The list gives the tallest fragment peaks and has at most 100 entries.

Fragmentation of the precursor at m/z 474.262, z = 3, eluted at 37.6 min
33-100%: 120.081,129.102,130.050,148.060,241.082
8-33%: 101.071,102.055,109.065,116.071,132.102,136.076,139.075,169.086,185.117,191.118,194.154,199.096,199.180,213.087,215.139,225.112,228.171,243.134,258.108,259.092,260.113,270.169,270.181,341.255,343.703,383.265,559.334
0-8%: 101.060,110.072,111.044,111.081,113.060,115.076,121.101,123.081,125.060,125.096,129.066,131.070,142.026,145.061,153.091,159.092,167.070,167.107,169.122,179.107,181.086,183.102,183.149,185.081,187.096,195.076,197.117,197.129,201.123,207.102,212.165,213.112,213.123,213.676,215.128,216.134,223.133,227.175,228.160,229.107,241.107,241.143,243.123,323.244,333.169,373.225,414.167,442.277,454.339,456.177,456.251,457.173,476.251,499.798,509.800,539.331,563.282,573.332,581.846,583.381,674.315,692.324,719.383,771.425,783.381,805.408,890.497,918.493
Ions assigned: 148.060 is y1; 228.171 is b2; 341.255 is b3; 454.339 is b4; 583.381 is b5; 499.798 is b9^2; 573.332 is b10^2; 130.050 is y1-H2O; 258.108 is y2-H2O; 259.092 is y2-NH3; 323.244 is b3-H2O; 476.251 is int KEAF; 101.071 is imm. Q; 102.055 is imm. E; 120.081 is imm. F
Possible sequences:
  VKLIESKEAFQE [0.99]
Mods: none | Cleavages seen: 7 of 11 | Order taken from the database: V1-K2, S6-A9

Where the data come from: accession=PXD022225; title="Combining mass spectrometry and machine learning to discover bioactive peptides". The origin of the sample is Mus musculus. Measurement was carried out with no protease digestion. Which fragmentation method? HCD.